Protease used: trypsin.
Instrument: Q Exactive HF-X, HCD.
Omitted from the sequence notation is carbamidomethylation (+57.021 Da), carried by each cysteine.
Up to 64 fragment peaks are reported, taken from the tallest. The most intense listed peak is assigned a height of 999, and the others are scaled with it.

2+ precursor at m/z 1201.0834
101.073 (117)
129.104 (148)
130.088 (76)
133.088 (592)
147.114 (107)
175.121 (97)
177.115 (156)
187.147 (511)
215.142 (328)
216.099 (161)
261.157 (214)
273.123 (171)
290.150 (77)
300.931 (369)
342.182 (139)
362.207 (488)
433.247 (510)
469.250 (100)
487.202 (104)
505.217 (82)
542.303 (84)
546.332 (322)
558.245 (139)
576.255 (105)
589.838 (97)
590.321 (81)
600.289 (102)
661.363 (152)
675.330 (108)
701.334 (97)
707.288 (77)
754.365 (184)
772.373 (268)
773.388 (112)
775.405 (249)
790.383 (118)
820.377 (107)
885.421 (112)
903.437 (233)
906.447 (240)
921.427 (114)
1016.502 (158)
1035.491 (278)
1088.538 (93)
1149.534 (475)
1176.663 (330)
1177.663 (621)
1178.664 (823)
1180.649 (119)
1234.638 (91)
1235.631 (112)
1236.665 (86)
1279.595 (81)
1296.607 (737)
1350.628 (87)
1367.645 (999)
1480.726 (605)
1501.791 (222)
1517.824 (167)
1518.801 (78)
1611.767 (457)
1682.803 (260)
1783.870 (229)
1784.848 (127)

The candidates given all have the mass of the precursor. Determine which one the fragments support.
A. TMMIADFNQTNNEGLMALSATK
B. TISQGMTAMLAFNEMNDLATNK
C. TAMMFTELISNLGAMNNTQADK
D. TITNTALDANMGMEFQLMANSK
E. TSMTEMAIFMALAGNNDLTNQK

B. A count of matched b and y ions gives 2 for A, 19 for B, 5 for C, 2 for D and 1 for E.

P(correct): 99%
Peak assignments: {"101.073": "immonium Q", "129.104": "y1-H2O", "130.088": "y1-NH3", "147.114": "y1", "187.147": "a2", "215.142": "b2", "216.099": "SQ internal", "261.157": "y2", "273.123": "SQG internal", "362.207": "y3", "433.247": "y4", "469.250": "b5-H2O", "546.332": "y5", "600.289": "b6-H2O", "661.363": "y6", "701.334": "b7-H2O", "772.373": "b8-H2O", "775.405": "y7", "790.383": "b8", "906.447": "y8", "921.427": "b9", "1016.502": "b10-H2O", "1035.491": "y9", "1088.538": "b11-NH3", "1149.534": "y10", "1279.595": "y11-NH3", "1296.607": "y11", "1350.628": "y12-NH3", "1367.645": "y12", "1480.726": "y13", "1611.767": "y14", "1682.803": "y15", "1783.870": "y16"}